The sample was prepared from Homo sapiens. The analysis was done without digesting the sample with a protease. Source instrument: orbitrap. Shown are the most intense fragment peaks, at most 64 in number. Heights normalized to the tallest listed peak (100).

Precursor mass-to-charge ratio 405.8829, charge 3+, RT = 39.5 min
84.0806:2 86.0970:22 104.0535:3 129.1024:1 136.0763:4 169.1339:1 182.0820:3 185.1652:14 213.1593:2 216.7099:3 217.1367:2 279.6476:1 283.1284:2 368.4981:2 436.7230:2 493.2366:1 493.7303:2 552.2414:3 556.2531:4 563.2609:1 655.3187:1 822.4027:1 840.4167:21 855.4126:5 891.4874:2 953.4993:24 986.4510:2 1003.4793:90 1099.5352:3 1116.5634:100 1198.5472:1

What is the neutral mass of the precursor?
1214.627 Da, the result of (m/z minus 1.00728) times 3.

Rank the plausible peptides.
VIMNRRYTY
Estimated probability: 99%

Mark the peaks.
182.0820 is y1; 283.1284 is y2; 436.7230 is y6^2; 1003.4793 is y7; 1116.5634 is y8; 213.1593 is b2; 855.4126 is y6-17; 986.4510 is y7-17; 493.2366 is y7-18^2; 493.7303 is y7-17^2; 1099.5352 is y8-17; 185.1652 is a2; 86.0970 is immonium L/I; 104.0535 is immonium M; 136.0763 is immonium Y

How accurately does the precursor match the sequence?
From the calculated m/z, 405.8816, an error of +3.2 ppm follows.

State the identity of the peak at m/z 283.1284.
That's y2 at m/z 283.1284, in other words the last 2 residues (TY), charge 1+.

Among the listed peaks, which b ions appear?
b2.